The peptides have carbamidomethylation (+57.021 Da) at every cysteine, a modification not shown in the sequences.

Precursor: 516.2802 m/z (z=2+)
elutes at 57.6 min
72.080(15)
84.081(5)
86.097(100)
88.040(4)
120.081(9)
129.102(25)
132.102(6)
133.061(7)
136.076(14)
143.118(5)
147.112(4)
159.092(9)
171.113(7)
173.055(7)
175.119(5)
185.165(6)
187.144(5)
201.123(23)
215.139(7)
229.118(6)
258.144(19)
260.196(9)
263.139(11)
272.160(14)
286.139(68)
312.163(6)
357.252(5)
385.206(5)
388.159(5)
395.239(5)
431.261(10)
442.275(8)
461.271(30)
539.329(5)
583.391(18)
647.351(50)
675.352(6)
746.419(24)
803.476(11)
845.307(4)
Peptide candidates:
#1 DGLVWGGSKL | confident, 99%
Mods: none
Calculated monoisotopic mass: 1030.5447 Da
Explained intensity: 63%
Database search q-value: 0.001
Source protein: Elongation factor 1-beta (SMACR_07431, A0A8S8ZQ80)
Species: Sordaria macrospora
Cleavage: one end was not made by the enzyme
Residues the ladder does not order: D1-G2, G6-S8
Fragment assignments: [(72.080, "Imm-V"), (84.081, "Imm-K-17"), (86.097, "Imm-L/I"), (88.040, "a1"), (132.102, "y1"), (143.118, "internal GL-28"), (159.092, "Imm-W"), (171.113, "internal GL"), (173.055, "b2"), (258.144, "a3"), (260.196, "y2"), (286.139, "b3"), (385.206, "b4"), (388.159, "internal WGGS"), (461.271, "y5"), (647.351, "y6"), (746.419, "y7")]

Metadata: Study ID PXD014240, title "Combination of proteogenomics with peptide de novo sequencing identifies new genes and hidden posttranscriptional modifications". Sample origin: Sordaria macrospora. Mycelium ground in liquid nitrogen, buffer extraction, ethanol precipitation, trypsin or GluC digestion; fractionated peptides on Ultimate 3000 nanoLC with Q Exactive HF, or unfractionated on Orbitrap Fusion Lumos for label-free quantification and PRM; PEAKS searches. Conditions of this sample: strain: R19027 (wild type); genotype: wild type; genome: PRJNA391581; material: mycelium; time: 7 days; medium: BMM liquid medium; method: trypsin digestion, pH 8. The proteins had been digested by trypsin.